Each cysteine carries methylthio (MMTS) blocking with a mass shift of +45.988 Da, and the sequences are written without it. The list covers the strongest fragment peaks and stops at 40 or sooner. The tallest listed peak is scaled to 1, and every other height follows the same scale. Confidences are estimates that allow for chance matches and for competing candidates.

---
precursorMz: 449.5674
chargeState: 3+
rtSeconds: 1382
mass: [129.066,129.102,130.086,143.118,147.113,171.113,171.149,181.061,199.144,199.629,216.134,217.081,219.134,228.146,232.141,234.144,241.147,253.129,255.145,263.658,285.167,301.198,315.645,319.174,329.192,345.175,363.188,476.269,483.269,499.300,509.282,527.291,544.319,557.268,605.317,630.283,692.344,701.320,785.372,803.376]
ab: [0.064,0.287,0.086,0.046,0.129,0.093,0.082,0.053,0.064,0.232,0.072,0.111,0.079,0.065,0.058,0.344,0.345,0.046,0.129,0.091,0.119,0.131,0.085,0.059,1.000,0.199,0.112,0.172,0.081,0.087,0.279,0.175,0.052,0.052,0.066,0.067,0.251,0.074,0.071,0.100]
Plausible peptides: {"RATPTQSEIESK": "near certain"}
Mods: none
Formula: C55H95N17O22
Calculated monoisotopic mass: 1345.6838 Da
Intensity explained: 68%
Backbone bonds with an ion: 9 of 11
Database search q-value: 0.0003
Precursor neutral mass: 1345.680 Da
Peak annotations:
329.192 → b3
234.144 → y2
129.102 → y1-H2O
509.282 → b5-H2O
692.344 → y6
345.175 → y3-H2O
527.291 → b5
476.269 → y4
301.198 → a3
147.113 → y1
255.145 → b5-H2O++
363.188 → y3
217.081 → internal-SE
803.376 → y7-NH3
499.300 → a5
130.086 → y1-NH3
216.134 → y2-H2O
605.317 → y5
228.146 → b2
319.174 → b6-H2O++

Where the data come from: The sample originates from Marchantia polymorpha. Digested with trypsin. How were the spectra acquired? On Orbitrap Exploris 480, using HCD.